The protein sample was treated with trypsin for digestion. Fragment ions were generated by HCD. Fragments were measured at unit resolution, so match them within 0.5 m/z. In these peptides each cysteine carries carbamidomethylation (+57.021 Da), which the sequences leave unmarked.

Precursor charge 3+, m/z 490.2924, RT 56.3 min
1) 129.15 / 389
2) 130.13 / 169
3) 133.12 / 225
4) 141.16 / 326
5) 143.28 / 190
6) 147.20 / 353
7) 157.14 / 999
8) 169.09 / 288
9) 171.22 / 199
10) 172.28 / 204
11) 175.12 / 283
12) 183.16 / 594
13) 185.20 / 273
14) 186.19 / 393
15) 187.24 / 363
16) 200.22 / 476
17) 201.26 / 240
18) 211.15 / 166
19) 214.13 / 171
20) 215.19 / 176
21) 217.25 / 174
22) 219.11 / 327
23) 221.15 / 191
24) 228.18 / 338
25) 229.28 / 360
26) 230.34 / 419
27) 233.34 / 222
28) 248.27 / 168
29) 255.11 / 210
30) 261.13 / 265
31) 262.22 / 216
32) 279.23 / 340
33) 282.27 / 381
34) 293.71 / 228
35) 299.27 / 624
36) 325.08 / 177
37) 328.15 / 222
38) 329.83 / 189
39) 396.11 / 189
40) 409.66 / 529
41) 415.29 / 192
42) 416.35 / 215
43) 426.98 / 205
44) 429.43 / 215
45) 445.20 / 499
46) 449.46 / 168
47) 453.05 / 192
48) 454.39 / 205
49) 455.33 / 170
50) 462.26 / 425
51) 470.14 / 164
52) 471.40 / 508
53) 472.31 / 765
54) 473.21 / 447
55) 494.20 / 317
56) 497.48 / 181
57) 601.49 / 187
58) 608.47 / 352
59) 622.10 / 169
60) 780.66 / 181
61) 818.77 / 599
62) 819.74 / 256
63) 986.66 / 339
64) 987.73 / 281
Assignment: AIQGLPAPLHPGAVK - 0.99
Modifications: none; Matched intensity: 25%; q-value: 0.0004; Residues the ladder does not order: A1-I2, Q3-L5, P8-L9, P11-V14
Annotated peaks: 129.15: y1-H2O, 147.20: y1, 185.20: b2, 228.18: y2-H2O, 299.27: y3-H2O, 329.83: y10 3+, 409.66: y8 2+, 445.20: y9 2+, 454.39: y5-NH3, 471.40: y5, 494.20: y10 2+, 608.47: y6, 986.66: y10